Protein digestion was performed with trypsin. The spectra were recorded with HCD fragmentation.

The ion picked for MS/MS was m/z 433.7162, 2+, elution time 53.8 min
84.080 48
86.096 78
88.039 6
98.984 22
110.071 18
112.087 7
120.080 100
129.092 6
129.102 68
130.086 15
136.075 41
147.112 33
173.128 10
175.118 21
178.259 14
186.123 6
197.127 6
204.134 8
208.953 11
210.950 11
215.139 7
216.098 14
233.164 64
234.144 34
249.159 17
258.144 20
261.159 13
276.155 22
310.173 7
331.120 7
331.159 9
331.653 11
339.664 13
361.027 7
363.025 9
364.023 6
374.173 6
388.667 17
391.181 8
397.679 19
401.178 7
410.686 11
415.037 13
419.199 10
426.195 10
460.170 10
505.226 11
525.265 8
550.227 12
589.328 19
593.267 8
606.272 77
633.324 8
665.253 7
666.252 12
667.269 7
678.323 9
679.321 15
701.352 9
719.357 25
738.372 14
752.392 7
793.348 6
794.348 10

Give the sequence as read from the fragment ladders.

The precursor m/z of 433.7162 at charge 2+ translates to a neutral mass of 865.418 Da.

Starting from water plus a proton (19.018), the y series reads from the C-terminus:
y1 147.112: +128.094 = K
y2 276.155: +129.043 = E
y3 391.181: +115.026 = D
y4 505.226: +114.045 = N
y5 606.272: +101.046 = T
y6 719.357: +113.085 = L/I
Subtract the last y ion from the whole peptide (MH+): 147.07 = F

The peptide assignment is FLTNDEK, for which the calculated mass is 865.418 Da. The ladders do not distinguish L from I.

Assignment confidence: 99%
Ions assigned: imm K-NH3 (84.080), imm L/I (86.096), imm D (88.039), imm F (120.080), y1-H2O (129.102), y1-NH3 (130.086), y1 (147.112), int(LT-H2O) (197.127), int(LT) (215.139), int(TN) (216.098), a2 (233.164), y2-H2O (258.144), b2 (261.159), y2 (276.155), y3 (391.181), int(TNDE) (460.170), y4 (505.226), y5 (606.272), y6-H2O (701.352), y6 (719.357)